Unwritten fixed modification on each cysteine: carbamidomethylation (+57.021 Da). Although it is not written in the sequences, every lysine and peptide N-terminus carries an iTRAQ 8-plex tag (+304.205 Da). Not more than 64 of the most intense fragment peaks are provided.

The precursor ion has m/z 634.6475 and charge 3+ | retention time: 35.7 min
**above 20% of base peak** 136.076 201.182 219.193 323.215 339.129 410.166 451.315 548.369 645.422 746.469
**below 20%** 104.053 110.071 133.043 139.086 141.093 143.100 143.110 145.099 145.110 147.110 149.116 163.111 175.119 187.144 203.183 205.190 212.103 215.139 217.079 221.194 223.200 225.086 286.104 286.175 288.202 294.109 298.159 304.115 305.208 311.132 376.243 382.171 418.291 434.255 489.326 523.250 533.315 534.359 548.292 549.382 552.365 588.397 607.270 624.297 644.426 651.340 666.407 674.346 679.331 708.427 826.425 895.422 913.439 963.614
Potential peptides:
  ENMFSYCNTK	secure
Calculated monoisotopic mass: 1900.9273 Da
Error: -3.5 ppm
Source protein: Glutamate gated chloride channel (C7M84_021173, A0A3R7LRM3)
Residues: 221-230
Organism: Penaeus vannamei
Order not fixed by the main ion series: F4-S5
Marked peaks:
- imm M, 104.05
- imm C(cam), 133.04
- imm Y, 136.08
- tag ion, 305.21
- b1+, 434.26
- y1+, 451.32
- y2-H2O+, 534.36
- b2+, 548.29
- y2+, 552.37
- a3+, 651.34
- y3+, 666.41
- b3+, 679.33
- y4+, 826.43
- b5-H2O+, 895.42
- b5+, 913.44

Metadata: Sample from Penaeus vannamei. Sample conditions: material: hepatopancreas; treatment: white spot syndrome virus infection; time: 12 h post infection. Enzymatic digestion was performed using trypsin. Instrument used: Q Exactive HF.